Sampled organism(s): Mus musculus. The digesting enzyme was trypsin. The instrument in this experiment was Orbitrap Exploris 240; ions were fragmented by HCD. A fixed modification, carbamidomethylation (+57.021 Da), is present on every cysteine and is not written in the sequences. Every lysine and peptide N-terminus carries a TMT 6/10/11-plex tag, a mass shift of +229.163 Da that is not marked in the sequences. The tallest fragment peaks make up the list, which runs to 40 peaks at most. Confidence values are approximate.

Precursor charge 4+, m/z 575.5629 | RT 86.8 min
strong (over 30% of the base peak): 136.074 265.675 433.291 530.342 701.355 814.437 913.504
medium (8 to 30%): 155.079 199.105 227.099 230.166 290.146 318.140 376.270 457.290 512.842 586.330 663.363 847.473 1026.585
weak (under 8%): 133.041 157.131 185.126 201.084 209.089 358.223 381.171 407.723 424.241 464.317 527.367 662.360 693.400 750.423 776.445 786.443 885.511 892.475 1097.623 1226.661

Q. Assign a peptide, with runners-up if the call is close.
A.
1. GAVEDLVLAEPEPGYPGK | confident

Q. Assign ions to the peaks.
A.
136.074,imm(Y)
155.079,int PG
157.131,int LA-CO
185.126,int LA
199.105,int EP-CO
201.084,int AE
209.089,int EP-H2O
227.099,int EP
230.166,cleaved tag
265.675,y3^2
318.140,int PGY
358.223,b2
376.270,y1
381.171,int PEPG
424.241,y6^2
433.291,y2
457.290,b3
530.342,y3
586.330,b4
693.400,y4
701.355,b5
750.423,y5
786.443,a6
814.437,b6
847.473,y6
885.511,a7
913.504,b7
1026.585,b8
1097.623,b9
1226.661,b10

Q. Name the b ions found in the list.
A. b2, b3, b4, b5, b6, b7, b8, b9 and b10.

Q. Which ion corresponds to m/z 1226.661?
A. The signal at m/z 1226.661 is annotated b10: the first 10 residues (GAVEDLVLAE), charge 1+.

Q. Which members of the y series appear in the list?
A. y1, y2, y3, y4, y5 and y6.

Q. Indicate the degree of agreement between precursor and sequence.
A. The computed m/z is 575.5701; the error is therefore -12.5 ppm.